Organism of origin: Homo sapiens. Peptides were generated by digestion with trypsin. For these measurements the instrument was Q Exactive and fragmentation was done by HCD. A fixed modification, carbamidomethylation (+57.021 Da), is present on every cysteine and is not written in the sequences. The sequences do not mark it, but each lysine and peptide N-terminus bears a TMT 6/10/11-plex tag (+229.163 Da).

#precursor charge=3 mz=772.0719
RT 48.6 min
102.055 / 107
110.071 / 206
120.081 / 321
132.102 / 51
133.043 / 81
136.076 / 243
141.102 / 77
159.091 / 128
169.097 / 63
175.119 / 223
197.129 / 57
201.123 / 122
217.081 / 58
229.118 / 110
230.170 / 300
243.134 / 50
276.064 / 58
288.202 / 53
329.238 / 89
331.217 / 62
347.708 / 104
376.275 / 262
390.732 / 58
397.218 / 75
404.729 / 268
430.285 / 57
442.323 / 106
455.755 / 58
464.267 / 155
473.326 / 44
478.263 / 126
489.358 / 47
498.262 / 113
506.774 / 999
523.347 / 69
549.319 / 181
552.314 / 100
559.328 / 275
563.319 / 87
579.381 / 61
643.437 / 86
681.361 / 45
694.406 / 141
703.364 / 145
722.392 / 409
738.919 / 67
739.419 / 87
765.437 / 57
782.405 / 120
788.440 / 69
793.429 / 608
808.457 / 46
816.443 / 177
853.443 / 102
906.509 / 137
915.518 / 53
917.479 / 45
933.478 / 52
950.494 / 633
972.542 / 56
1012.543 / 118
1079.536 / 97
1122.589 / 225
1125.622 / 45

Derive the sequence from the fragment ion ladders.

Precursor (3+) at m/z 772.0719: neutral mass 2313.194 Da.

y series read C-terminus first; origin at water plus a proton (19.018):
y1 175.119: +156.101 = R
y2 288.202: +113.083 = L/I
y4 552.314: +264.112 = a gap that could be T + Y
y5 681.361: +129.047 = E
y6 782.405: +101.044 = T
y7 853.443: +71.038 = A
y8 950.494: +97.051 = P
y9 1079.536: +129.042 = E
From: last y ion; to: whole peptide (MH+); difference: 1234.67 = residues left unassigned

The b series goes from the N-terminus, and its starting value is a proton (1.007):
b1 331.217: +330.210 = T with the terminal +229.16
b2 430.285: +99.068 = V
b3 559.328: +129.043 = E
b4 722.392: +163.064 = Y
b5 793.429: +71.037 = A
b6 906.509: +113.080 = L/I
b8 1122.589: +216.080 = a gap that could be D + T, or E + S

Given the precursor mass, the b ion at 1122.589 and the y ion at 1079.536 break bonds that are 113.08 apart: L/I

Partial sequence: TVEYAL[216.080 Da]LEPATE[264.112 Da]LR. L = Leu or Ile.

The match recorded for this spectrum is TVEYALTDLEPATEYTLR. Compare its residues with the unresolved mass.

The gap of 216.080 is TD, calculated 216.075.
The gap of 264.112 is YT, calculated 264.111.
Total: 2313.194 Da calculated, 2313.194 Da from the precursor.

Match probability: 99%
Marked peaks:
950.494  y8
793.429  b5
722.392  b4
230.170  tag ion
559.328  b3
136.076  Imm-Y
1122.589  b8
175.119  y1
906.509  b6
782.405  y6
102.055  Imm-E
853.443  y7
552.314  y4
1079.536  y9
331.217  b1
765.437  a5
430.285  b2
288.202  y2
681.361  y5